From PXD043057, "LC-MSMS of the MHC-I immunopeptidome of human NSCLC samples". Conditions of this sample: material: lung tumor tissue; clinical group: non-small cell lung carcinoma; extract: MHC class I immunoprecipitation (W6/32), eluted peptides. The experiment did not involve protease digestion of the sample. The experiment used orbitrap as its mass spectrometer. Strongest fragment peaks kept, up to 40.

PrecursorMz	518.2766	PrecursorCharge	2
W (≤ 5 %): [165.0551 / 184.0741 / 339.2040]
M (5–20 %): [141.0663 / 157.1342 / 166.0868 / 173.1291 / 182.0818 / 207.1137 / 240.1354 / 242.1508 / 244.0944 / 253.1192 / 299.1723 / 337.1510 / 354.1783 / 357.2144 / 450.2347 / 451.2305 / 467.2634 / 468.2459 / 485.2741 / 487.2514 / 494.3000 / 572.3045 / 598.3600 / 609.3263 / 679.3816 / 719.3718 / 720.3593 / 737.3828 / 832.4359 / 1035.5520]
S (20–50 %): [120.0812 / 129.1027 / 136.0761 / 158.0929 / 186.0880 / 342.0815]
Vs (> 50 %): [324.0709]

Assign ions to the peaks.
y(1) +F: 166.0868
y(2) +S: 253.1192
y(4) +KL: 494.3000
y(5) +D: 609.3263
y(6) +Q: 737.3828
b(2) +NA: 186.0880
b(3) +I: 299.1723
y(6)-H2O: 719.3718
y(6)-NH3: 720.3593
a(2): 158.0929
p: 1035.5520
internal DKL: 357.2144
internal IQDK: 485.2741
imm(F): 120.0812

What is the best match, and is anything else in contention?
* NAIQDKLSF (99%)